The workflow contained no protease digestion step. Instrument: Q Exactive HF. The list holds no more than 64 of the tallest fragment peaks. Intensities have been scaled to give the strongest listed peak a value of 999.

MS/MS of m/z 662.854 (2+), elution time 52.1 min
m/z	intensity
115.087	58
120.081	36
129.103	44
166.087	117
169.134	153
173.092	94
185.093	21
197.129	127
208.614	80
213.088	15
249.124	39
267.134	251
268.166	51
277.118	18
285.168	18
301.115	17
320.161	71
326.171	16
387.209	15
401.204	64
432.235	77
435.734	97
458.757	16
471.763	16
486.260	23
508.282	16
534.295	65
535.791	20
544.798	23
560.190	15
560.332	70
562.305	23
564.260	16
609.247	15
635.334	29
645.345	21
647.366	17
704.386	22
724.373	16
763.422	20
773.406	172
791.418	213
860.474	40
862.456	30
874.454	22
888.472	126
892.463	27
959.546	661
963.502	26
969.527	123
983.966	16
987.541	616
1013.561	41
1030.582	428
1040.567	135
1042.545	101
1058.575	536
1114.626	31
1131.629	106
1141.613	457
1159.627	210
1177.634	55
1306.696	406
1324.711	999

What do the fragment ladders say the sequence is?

With m/z 662.854 and charge 2+, the precursor has a neutral mass of 1323.693 Da.

Here is the y series, read from the C-terminus and starting from water plus a proton (19.018):
y1 166.087: +147.069 = F
y2 267.134: +101.047 = T
y ion 534.295: +267.161 = residues not identified by this step
MH+ - last y ion: 790.41 = residues not identified by this step

From a start of one proton (1.007), the b ions read from the N-terminal end:
b2 285.168: +284.161 = a gap that may be Q + R (this step gives no order)
b3 432.235: +147.067 = F
b4 560.332: +128.097 = K
b5 647.366: +87.034 = S
b6 704.386: +57.020 = G
b7 791.418: +87.032 = S
b8 888.472: +97.054 = P
b9 987.541: +99.069 = V
b10 1058.575: +71.034 = A
b11 1159.627: +101.052 = T
MH+ - H2O - last b ion: 147.06 = F

That gives <gap 284.161>FKSGSPVATF; these steps do not settle the rest.

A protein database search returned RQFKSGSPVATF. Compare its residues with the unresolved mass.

284.161 Da is RQ, whose residues add up to 284.160.
Its calculated mass is 1323.694 Da, and the precursor gives 1323.693.

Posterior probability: 99%
Annotation:
120.081: F immonium
166.087: y1
169.134: internal-PV-28
173.092: internal-AT
185.093: internal-SP
197.129: internal-PV
249.124: y2-18
267.134: y2
268.166: internal-PVA
285.168: b2
320.161: y3-18
387.209: b7-18(2+)
432.235: b3
435.734: b8-18(2+)
534.295: y5
560.332: b4
647.366: b5
704.386: b6
763.422: a7
773.406: b7-18
791.418: b7
860.474: a8
888.472: b8
959.546: a9
969.527: b9-18
987.541: b9
1030.582: a10
1040.567: b10-18
1058.575: b10
1131.629: a11
1141.613: b11-18
1159.627: b11
1324.711: parent